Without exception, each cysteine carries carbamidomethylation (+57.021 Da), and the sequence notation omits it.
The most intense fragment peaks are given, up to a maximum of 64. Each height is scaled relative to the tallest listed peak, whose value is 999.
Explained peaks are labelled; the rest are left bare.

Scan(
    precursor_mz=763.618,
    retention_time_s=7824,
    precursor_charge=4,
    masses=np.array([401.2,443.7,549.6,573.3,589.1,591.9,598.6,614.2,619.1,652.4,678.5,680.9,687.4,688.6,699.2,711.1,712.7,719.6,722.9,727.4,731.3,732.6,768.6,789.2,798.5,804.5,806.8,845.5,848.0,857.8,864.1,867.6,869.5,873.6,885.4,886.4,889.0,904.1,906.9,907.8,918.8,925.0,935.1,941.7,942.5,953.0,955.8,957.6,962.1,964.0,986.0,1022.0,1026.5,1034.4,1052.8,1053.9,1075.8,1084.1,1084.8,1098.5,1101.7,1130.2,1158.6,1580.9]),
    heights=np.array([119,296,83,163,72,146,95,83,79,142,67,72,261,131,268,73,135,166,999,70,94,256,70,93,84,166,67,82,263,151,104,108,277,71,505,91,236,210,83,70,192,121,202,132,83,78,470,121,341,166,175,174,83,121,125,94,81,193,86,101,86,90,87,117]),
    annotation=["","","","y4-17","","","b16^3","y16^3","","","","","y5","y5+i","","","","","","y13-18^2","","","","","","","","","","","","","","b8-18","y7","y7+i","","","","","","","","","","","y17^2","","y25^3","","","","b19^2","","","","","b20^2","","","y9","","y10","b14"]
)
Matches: {"APEFSIFVLHACAHN[Deamidated]PTGTDPTPEQWK": "uncertain", "APEFSIFVLHACAHNPTGTDPTPEQWK selected as M+1": "outside chance"}
Either deamidation, or the instrument picked a heavier isotope.
Measured neutral mass: 3050.443 Da

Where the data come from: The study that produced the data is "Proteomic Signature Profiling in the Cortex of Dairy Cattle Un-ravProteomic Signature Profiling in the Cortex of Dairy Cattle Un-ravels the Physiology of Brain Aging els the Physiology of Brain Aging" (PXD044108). This sample is of Bos taurus origin. The sample: material: brain cortex; health: healthy; treatment: adult (7-12 years). Digestion was done with trypsin. Measured on LTQ Orbitrap (CID). The fragment scans are low resolution (about ±0.5 m/z).